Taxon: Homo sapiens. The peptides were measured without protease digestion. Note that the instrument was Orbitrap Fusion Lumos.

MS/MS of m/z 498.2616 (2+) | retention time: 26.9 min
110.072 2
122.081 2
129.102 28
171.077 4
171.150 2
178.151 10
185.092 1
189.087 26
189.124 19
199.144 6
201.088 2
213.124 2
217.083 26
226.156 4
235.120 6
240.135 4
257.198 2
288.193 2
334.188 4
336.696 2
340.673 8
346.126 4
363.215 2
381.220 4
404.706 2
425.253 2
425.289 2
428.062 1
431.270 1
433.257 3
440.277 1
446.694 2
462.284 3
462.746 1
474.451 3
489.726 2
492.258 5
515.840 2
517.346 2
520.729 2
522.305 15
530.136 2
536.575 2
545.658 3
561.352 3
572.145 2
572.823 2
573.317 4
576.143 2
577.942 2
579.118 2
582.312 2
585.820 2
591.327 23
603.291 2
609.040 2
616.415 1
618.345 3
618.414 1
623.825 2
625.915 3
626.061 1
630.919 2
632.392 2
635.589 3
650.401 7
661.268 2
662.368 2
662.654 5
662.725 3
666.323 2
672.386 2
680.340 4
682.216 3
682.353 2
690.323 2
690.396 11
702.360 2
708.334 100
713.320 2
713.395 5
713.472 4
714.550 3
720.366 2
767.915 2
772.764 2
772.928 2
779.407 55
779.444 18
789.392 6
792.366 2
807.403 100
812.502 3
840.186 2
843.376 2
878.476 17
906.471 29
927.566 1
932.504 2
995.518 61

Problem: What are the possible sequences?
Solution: SEEKPHVVA (99%)

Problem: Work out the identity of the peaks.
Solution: 708.334 b6 | 807.403 b7 | 995.518 parent | 779.407 a7 | 906.471 b8 | 189.087 a2 | 217.083 b2 | 189.124 y2 | 779.444 y7 | 878.476 a8 | 522.305 y5 | 650.401 y6 | 199.144 internal-VV | 235.120 internal-PH | 789.392 b7-18 | 492.258 internal-EKPH | 226.156 internal-KP | 334.188 internal-PHV | 346.126 b3 | 381.220 y7-18^2 | 680.340 a6 | 433.257 internal-PHVV | 462.284 internal-KPHV | 171.150 internal-VV-28 | 690.323 b6-18 | 363.215 internal-KPH | 425.253 y4 | 288.193 y3 | 110.072 imm. H